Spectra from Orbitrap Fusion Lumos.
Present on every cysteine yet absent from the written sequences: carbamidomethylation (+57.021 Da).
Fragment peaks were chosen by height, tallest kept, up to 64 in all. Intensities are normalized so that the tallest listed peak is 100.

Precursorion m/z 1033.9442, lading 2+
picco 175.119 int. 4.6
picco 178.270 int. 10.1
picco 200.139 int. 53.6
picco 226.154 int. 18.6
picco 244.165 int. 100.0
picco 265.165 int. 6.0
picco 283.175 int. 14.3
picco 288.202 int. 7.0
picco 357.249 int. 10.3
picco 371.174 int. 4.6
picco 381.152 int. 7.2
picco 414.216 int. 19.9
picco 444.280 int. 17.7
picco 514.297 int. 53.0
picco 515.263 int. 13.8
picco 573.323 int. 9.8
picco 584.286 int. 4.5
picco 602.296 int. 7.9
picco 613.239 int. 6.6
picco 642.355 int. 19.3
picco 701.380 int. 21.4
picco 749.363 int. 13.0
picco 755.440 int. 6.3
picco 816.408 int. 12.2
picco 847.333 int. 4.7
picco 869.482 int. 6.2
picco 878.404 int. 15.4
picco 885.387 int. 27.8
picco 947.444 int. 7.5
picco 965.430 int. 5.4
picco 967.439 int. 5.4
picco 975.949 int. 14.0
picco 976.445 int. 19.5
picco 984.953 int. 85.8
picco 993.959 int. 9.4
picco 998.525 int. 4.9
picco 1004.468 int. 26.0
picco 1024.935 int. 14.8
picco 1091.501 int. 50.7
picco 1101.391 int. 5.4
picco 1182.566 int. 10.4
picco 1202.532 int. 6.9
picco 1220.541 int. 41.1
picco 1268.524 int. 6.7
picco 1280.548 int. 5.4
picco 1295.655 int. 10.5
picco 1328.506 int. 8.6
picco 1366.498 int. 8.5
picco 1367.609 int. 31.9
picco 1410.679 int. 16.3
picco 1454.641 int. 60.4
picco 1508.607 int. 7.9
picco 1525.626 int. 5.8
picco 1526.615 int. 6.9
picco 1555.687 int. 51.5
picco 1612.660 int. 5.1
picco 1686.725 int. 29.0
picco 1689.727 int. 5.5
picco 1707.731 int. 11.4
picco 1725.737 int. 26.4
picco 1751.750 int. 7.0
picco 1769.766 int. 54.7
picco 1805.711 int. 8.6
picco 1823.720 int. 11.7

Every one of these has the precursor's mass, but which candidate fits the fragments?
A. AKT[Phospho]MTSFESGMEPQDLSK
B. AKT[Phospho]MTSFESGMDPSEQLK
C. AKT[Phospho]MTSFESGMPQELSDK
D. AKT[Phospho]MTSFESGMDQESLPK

The peptide is AKT[Phospho]MTSFESGMDQESLPK (D). Match counts for b and y ions: 13 for A, 15 for B, 14 for C and 20 for D.

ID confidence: near certain, 99%
Fragment matches:
244.165  y2
357.249  y3
444.280  y4
573.323  y5
701.380  y6
816.408  y7
947.444  y8
1004.468  y9
1091.501  y10
1220.541  y11
1367.609  y12
1454.641  y13
1555.687  y14
1686.725  y15
200.139  b2
381.152  b3
613.239  b5
847.333  b7
1366.498  b12
1823.720  b16
226.154  y2-H2O
1202.532  y11-H2O
1769.766  y16-H3PO4
885.387  y16-H3PO4^2
283.175  b3-H3PO4
414.216  b4-H3PO4
515.263  b5-H3PO4
602.296  b6-H3PO4
749.363  b7-H3PO4
878.404  b8-H3PO4
965.430  b9-H3PO4
1268.524  b12-H3PO4
1525.626  b14-H3PO4
1612.660  b15-H3PO4
1725.737  b16-H3PO4
1805.711  b16-H2O
984.953  prec-H3PO4^2
1024.935  prec-H2O^2
1526.615  b14-H3PO4 13C